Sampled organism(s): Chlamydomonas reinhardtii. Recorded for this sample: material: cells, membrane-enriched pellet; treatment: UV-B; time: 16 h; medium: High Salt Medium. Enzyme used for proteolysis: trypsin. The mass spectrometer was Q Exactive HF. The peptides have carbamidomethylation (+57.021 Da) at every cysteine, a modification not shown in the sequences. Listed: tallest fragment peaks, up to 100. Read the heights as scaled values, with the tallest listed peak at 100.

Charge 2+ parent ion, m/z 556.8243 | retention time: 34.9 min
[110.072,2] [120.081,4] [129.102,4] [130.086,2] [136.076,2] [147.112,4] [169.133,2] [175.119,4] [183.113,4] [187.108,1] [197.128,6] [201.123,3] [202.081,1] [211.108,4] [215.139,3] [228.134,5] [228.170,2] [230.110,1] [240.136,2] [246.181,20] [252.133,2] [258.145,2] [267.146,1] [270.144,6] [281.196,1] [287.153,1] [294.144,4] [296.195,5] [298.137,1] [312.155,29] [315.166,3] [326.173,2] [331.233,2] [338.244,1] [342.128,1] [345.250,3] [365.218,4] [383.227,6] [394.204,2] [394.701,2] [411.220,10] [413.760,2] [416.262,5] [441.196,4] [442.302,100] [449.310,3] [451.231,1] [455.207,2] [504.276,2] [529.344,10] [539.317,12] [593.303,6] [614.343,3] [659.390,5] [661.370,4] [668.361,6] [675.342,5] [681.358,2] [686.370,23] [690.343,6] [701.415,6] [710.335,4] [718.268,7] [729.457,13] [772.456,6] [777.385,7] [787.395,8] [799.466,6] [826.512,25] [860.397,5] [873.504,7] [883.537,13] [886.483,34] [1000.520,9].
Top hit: AGTGPSLLAAVR
ID confidence: 90%
Close rivals: none found
Modified residues: none
Calculated mass: 1111.6350 Da
Share of listed intensity explained: 14%
Cleavages seen: 6 of 11
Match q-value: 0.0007
Protein's organism: Chlamydomonas reinhardtii
Stretches of unproven order: A1-T3, S6-L7, A9-V11
Peak identities: y1 at 175.119 | b3 at 230.110 | y8^2 at 413.760 | y4 at 416.262 | y5 at 529.344 | y7 at 729.457 | y8 at 826.512 | y9 at 883.537